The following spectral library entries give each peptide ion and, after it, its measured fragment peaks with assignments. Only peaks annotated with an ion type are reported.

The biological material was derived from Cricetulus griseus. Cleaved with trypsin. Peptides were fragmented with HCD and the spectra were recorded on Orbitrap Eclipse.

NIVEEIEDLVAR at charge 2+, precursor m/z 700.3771
175.119 5 [y1]
185.165 2 [internal IV-CO]
200.140 99 [a2]
201.124 5 [internal VE-CO]
213.160 1 [internal IV]
228.135 61 [b2]
229.119 8 [internal VE]
246.156 7 [y2]
259.093 2 [internal EE]
299.208 1 [a3]
309.192 2 [b3-H2O]
310.177 2 [b3-NH3]
327.203 23 [b3]
345.225 5 [y3]
358.162 8 [internal VEE]
372.177 1 [internal EEI]
439.220 1 [b4-NH3]
456.246 5 [b4]
458.309 11 [y4]
471.246 2 [internal IVEE]
557.294 1 [a5]
568.263 1 [b5-NH3]
573.337 11 [y5]
585.289 6 [b5]
586.813 1 [y10^2]
684.367 1 [y6-H2O]
698.372 2 [b6]
702.379 28 [y6]
815.463 25 [y7]
926.495 4 [y8-H2O]
944.506 37 [y8]
1055.537 8 [b9]
1073.548 79 [y9]
1136.595 2 [b10-H2O]
1154.605 2 [b10]
1172.616 100 [y10]
Est. probability: 99%

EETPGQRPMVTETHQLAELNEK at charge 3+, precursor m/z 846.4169
231.098 14 [a2]
239.114 5 [internal TH]
241.082 10 [b2-H2O]
258.145 11 [y2-H2O]
259.093 24 [b2]
266.125 3 [internal HQ]
276.156 11 [y2]
342.130 12 [b3-H2O]
360.141 7 [b3]
373.172 7 [y3-NH3]
390.199 15 [y3]
503.283 16 [y4]
541.287 23 [y9^2]
591.810 16 [y10^2]
632.326 10 [y5]
703.363 26 [y6]
706.853 4 [y12^2]
726.705 21 [y19^3]
760.388 26 [y20^3]
788.366 8 [b14-H2O^2]
797.374 16 [b14^2]
803.402 5 [y21^3]
816.447 37 [y7]
840.413 51 [precursor-H2O^3]
840.746 100 [precursor-NH3^3]
852.395 10 [b15-H2O^2]
861.400 29 [b15^2]
870.435 4 [y15^2]
878.403 5 [b8-NH3]
908.936 5 [b16-H2O^2]
917.942 18 [b16^2]
926.495 4 [y8-H2O]
927.480 14 [y8-NH3]
944.504 26 [y8]
944.956 4 [b17-NH3^2]
953.461 12 [b17^2]
1008.977 9 [b18-H2O^2]
1017.983 20 [b18^2]
1018.484 28 [b18^2 iso1]
1041.026 5 [y18^2]
1065.520 4 [b19-H2O^2]
1074.525 10 [b19^2]
1080.543 6 [y19-H2O^2]
1081.044 11 [y19-NH3^2]
1081.555 24 [y19-NH3^2 iso1]
1089.553 41 [y19^2]
1097.542 6 [a10]
1122.542 3 [b20-H2O^2]
1125.536 7 [b10]
1131.549 10 [b20^2]
1132.050 17 [b20^2 iso1]
1140.077 15 [y20^2]
1187.060 3 [b21-H2O^2]
1187.562 8 [b21-NH3^2]
1196.069 9 [b21^2]
1196.568 15 [b21^2 iso1]
1226.580 5 [b11]
1327.631 3 [a12]
1337.619 4 [b12-H2O]
1355.627 18 [b12]
1428.681 4 [a13]
1438.663 9 [b13-H2O]
1456.675 21 [b13]
1593.734 4 [b14]
Est. probability: 99%

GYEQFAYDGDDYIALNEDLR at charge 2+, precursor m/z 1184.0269
175.119 56 [y1]
193.097 39 [a2]
219.113 6 [internal FA]
221.092 42 [b2]
235.108 5 [internal AY]
240.098 25 [internal EQ-H2O]
248.139 8 [internal QF-CO]
258.109 32 [internal EQ]
276.134 10 [internal QF]
288.203 88 [y2]
293.114 10 [internal YE]
347.172 12 [internal QFA]
350.135 25 [b3]
387.167 31 [internal EQF-H2O]
403.164 7 [internal YEQ-H2O]
403.230 16 [y3]
405.177 8 [internal EQF]
421.173 7 [internal YEQ]
451.146 6 [internal YDGD]
478.194 10 [b4]
497.204 7 [internal FAYD]
532.274 13 [y4]
607.254 8 [b5-H2O]
625.262 19 [b5]
629.288 6 [y5-NH3]
646.316 57 [y5]
678.287 7 [b6-H2O]
696.300 25 [b6]
759.401 33 [y6]
830.438 100 [y7]
859.362 7 [b7]
943.521 26 [y8]
1106.586 40 [y9]
1221.612 35 [y10]
1336.636 12 [y11]
1393.658 67 [y12]
1508.687 73 [y13]
1671.750 82 [y14]
1742.785 56 [y15]
1743.789 70 [y15 iso1]
1889.851 28 [y16]
Est. probability: 99%

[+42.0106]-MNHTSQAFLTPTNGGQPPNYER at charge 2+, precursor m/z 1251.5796
175.119 14 [y1]
224.114 6 [internal NH-CO]
239.114 5 [internal HT]
252.109 5 [internal NH]
304.162 4 [y2]
353.157 2 [internal NHT]
397.166 20 [a3]
425.161 31 [b3]
467.226 4 [y3]
498.213 7 [a4]
508.198 6 [b4-H2O]
509.183 6 [b4-NH3]
526.209 41 [b4]
555.253 3 [internal PTNGGQ]
564.244 3 [y4-NH3]
595.231 14 [b5-H2O]
601.263 5 [internal PPNYE]
613.241 13 [b5]
678.322 9 [y5]
713.305 4 [a6]
723.289 21 [b6-H2O]
741.300 27 [b6]
758.348 19 [y6-NH3]
775.375 85 [y6]
784.342 3 [a7]
794.326 8 [b7-H2O]
795.315 9 [b7-NH3]
812.337 52 [b7]
903.434 4 [y7]
931.411 11 [a8]
941.393 5 [b8-H2O]
942.385 7 [b8-NH3]
959.406 33 [b8]
1017.477 14 [y9]
1044.495 5 [a9]
1054.477 4 [b9-H2O]
1055.473 4 [b9-NH3]
1072.490 23 [b9]
1099.523 3 [y20-NH3^2]
1108.033 3 [y20^2]
1114.496 2 [y10-NH3]
1131.519 8 [y10]
1155.527 24 [b10-H2O]
1173.538 13 [b10]
1232.564 5 [y11]
1242.575 8 [precursor-H2O^2]
1243.072 15 [precursor-NH3^2]
1311.610 3 [y12-H2O]
1312.598 10 [y12-NH3]
1329.621 100 [y12]
1412.656 2 [y13-H2O]
1413.653 5 [y13-NH3]
1430.669 43 [y13]
1525.736 2 [y14-H2O]
1526.732 4 [y14-NH3]
1543.752 29 [y14]
1673.808 3 [y15-NH3]
1690.822 28 [y15]
1709.774 2 [b16-H2O]
1710.769 3 [b16-NH3]
1727.789 8 [b16]
1744.832 2 [y16-NH3]
1761.860 20 [y16]
1872.893 4 [y17-NH3]
1889.915 6 [y17]
1890.920 9 [y17 iso1]
1959.940 2 [y18-NH3]
1976.951 17 [y18]
Est. probability: 99%

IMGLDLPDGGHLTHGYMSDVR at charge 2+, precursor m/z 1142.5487
175.119 25 [y1]
189.069 3 [internal MG]
217.137 11 [a2]
229.118 4 [internal LD]
245.132 9 [b2]
257.161 4 [y2-NH3]
274.188 100 [y2]
286.140 9 [internal GLD]
302.153 19 [b3]
389.214 4 [y3]
399.225 5 [internal GLDL]
417.181 22 [internal MGLD]
464.189 8 [internal PDGGH]
476.248 7 [y4]
502.269 10 [a5]
512.254 5 [b5-H2O]
530.265 24 [b5]
577.275 7 [internal PDGGHL]
607.285 7 [y5]
615.352 5 [a6]
625.333 5 [b6-H2O]
643.346 7 [b6]
715.335 14 [y13^2]
770.349 4 [y6]
812.368 5 [y15-H2O^2]
821.374 43 [y15^2]
827.370 35 [y7]
877.915 31 [y16^2]
935.426 8 [y17^2]
964.427 27 [y8]
969.469 3 [b10]
1011.469 7 [y19-H2O^2]
1020.484 12 [y19^2]
1065.475 35 [y9]
1078.535 5 [a11]
1086.003 4 [y20^2]
1086.507 9 [y20^2 iso1]
1106.523 10 [b11]
1133.534 8 [precursor-H2O^2]
1134.034 14 [precursor-NH3^2]
1178.558 18 [y10]
1219.612 7 [b12]
1315.616 8 [y11]
1320.645 4 [b13]
1372.639 6 [y12]
1411.648 4 [y13-H2O]
1429.660 32 [y13]
1457.711 6 [b14]
1544.683 7 [y14]
1623.733 3 [y15-H2O]
1624.714 4 [y15-NH3]
1641.734 60 [y15]
1754.829 4 [y16]
1869.848 5 [y17]
Est. probability: 99%